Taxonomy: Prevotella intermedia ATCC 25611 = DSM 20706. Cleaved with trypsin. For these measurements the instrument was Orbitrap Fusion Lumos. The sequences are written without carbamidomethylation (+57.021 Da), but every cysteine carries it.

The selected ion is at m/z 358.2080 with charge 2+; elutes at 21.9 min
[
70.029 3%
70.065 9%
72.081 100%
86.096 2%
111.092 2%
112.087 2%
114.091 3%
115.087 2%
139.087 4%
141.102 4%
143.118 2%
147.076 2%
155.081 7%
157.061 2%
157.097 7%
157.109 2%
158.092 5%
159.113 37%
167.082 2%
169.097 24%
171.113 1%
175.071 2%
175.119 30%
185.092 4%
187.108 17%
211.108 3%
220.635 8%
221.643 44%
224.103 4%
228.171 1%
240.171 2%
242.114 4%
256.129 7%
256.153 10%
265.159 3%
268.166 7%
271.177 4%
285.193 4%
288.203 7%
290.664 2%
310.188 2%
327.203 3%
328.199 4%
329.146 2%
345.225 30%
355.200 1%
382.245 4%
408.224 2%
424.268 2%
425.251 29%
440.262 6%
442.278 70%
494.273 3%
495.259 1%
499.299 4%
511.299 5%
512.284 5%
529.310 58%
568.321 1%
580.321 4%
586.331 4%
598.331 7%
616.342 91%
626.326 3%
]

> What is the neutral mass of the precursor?
With 1.00728 as the proton mass, (m/z − 1.00728) × 2 = 714.401 Da.

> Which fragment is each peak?
y1 +R 175.119, y2 +L 288.203, y3 +G 345.225, y4 +P 442.278, y4 2+ 221.643, y5 +S 529.310, y5 2+ 265.159, y6 +S 616.342, b2 +VS 187.108, y1-H2O 157.109, y1-NH3 158.092, y2-NH3 271.177, y3-NH3 328.199, y4-H2O 424.268, y4-NH3 425.251, y5-H2O 511.299, y5-NH3 512.284, y5-H2O 2+ 256.153, y6-H2O 598.331, b2-H2O 169.097, b3-H2O 256.129, a2 159.113, internal GL-CO 143.118, internal SS-CO 147.076, internal PG 155.081, internal SS-H2O 157.061, internal SP-CO 157.097, internal SP-H2O 167.082, internal GL 171.113, internal SS 175.071, internal SP 185.092, internal SPG-H2O 224.103, internal SPG 242.114, internal PGL 268.166, internal SSPG 329.146, internal SPGL 355.200, imm. P 70.065, imm. V 72.081, imm. L/I 86.096, imm. R-NH3 112.087

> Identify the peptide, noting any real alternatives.
VSSPGLR, 99%

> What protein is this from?
Small ribosomal subunit protein uS8 (rpsH, A0A0S3UJH9), residues 79 to 85; number of other genes with the same peptide: 1.

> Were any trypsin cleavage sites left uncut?
No, none.

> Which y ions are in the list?
y1, y2, y3, y4, y5 and y6.